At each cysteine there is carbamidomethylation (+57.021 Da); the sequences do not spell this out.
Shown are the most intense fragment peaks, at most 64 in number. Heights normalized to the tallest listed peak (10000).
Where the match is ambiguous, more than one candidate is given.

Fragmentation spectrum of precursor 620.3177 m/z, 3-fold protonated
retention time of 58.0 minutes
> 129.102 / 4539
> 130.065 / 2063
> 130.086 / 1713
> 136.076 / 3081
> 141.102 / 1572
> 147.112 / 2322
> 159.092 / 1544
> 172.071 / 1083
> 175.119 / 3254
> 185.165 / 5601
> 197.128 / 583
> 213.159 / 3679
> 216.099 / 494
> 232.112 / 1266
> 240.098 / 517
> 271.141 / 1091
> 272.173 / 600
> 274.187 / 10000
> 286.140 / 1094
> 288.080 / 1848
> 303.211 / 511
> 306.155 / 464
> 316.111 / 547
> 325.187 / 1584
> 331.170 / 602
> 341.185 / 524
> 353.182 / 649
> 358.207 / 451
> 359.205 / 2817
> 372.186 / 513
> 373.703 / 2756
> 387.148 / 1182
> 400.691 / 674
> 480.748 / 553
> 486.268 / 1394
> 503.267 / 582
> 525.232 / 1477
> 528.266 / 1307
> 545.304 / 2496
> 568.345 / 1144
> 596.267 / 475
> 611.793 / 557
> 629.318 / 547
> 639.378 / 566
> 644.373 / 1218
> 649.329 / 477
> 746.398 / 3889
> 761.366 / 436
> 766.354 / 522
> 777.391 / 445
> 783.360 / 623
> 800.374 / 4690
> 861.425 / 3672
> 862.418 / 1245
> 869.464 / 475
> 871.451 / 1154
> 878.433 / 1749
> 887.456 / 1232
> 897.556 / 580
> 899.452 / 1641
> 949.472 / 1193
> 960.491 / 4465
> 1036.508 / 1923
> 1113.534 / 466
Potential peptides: unassigned
Neutral mass: 1857.931 Da

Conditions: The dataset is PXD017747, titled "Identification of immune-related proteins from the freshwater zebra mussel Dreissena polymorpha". Sample organism: Dreissena polymorpha. Proteolytic enzyme: trypsin. Analysis was carried out on Q Exactive HF.